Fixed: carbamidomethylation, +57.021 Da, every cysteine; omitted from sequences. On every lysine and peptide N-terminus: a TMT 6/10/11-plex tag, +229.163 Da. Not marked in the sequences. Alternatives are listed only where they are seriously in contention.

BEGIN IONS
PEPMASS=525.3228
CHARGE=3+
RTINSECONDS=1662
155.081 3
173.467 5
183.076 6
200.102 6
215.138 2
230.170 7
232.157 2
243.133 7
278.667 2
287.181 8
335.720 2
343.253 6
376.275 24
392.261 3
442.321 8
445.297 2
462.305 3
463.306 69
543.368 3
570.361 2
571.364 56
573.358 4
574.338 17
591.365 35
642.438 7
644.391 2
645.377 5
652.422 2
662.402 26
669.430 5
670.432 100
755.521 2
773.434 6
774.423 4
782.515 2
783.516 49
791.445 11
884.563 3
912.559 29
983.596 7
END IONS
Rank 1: LVEVLEAQSK, probability 99%
Modifications: only the fixed ones
Formula: C65[13C]8H126N14[15N]2O21
Theoretical neutral mass: 1572.9493 Da
Precursor error: -1.7 ppm
Matched intensity: 94%
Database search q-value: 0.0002
From protein: DUF1237 domain-containing protein (CTHT_0034030, G0S635)
Protein positions: 273-282
Neutral mass: 1572.947 Da
Residues whose order the peaks leave open: none
Ions assigned:
m/z 200.102: int AQ
m/z 215.138: int LE-CO
m/z 230.170: tag ion
m/z 232.157: y2^2+
m/z 243.133: int LE
m/z 287.181: y3-H2O^2+
m/z 343.253: b1
m/z 376.275: y1
m/z 442.321: b2
m/z 445.297: y2-H2O
m/z 463.306: y2
m/z 543.368: a3
m/z 571.364: b3
m/z 573.358: y3-H2O
m/z 574.338: y3-NH3
m/z 591.365: y3
m/z 642.438: a4
m/z 644.391: y4-H2O
m/z 645.377: y4-NH3
m/z 652.422: b4-H2O
m/z 662.402: y4
m/z 670.432: b4
m/z 755.521: a5
m/z 773.434: y5-H2O
m/z 774.423: y5-NH3
m/z 783.516: b5
m/z 791.445: y5
m/z 884.563: a6
m/z 912.559: b6
m/z 983.596: b7

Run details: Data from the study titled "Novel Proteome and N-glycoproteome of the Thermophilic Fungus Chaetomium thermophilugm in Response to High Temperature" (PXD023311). Species of origin: Thermochaetoides thermophila. Experimental condition: strain: CGMCC 3.17990; material: mycelium; medium: CCM medium; time: 3 days growth; temperature: 30, 50 and 55 °C mixed in one TMT set; fraction: 3. Enzyme used for proteolysis: trypsin. Mass spectrometer: Q Exactive Plus. Fragmentation method: HCD.